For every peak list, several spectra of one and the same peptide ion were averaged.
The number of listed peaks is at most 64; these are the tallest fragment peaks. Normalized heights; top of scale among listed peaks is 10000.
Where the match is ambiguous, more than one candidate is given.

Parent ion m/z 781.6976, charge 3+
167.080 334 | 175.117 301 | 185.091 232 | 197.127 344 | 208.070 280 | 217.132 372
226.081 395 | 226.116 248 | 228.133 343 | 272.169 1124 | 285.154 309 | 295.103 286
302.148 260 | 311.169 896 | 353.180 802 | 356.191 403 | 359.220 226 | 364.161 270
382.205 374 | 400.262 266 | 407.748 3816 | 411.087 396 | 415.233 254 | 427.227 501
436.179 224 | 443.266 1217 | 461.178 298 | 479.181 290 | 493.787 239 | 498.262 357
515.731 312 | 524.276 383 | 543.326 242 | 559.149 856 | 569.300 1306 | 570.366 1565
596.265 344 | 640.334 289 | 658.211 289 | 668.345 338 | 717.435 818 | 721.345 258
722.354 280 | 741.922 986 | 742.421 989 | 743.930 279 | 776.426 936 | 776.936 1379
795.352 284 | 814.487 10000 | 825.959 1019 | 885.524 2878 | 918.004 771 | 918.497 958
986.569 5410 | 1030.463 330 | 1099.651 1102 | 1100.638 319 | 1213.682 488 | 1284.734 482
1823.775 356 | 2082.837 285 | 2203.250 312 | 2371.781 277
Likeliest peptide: ENS[Phospho]PSVS[Phospho]PTANITAPFGLKPR
Probability: 99%
PTMs: phosphorylation on S3 and phosphorylation on S7
Monoisotopic mass: 2342.0709 Da
Bond coverage: 13 of 20
From protein: Leucine-rich repeat and calponin homology domain-containing protein 1 (Lrch1, P62046)
Location: 516-536
Organism: Mus musculus
Stretches of unproven order: E1-S3, P4-S7, P8-T9, G17-L18
Assignments: 167.080 = internal PS-H2O, 175.117 = y1, 185.091 = internal PS, 226.081 = b2-H2O, 228.133 = internal NI, 272.169 = y2, 302.148 = internal PFG, 359.220 = y6 2+, 400.262 = y3, 407.748 = y7 2+, 411.087 = b3, 415.233 = internal PFGL, 443.266 = y8 2+, 493.787 = y9 2+, 543.326 = internal PFGLK, 570.366 = y5, 596.265 = b6-H3PO4, 717.435 = y6, 741.922 = y14 2+, 742.421 = y14 2+ isotope, 776.426 = y15-H3PO4 2+, 776.936 = y15-H3PO4 2+ isotope, 814.487 = y7, 825.959 = y16-H3PO4 2+, 885.524 = y8, 918.004 = y18-H3PO4 2+, 918.497 = y18-H3PO4 2+ isotope, 986.569 = y9, 1099.651 = y10, 1100.638 = y10 isotope, 1213.682 = y11, 1284.734 = y12

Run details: Taxonomy: Mus musculus. Fragmented using HCD.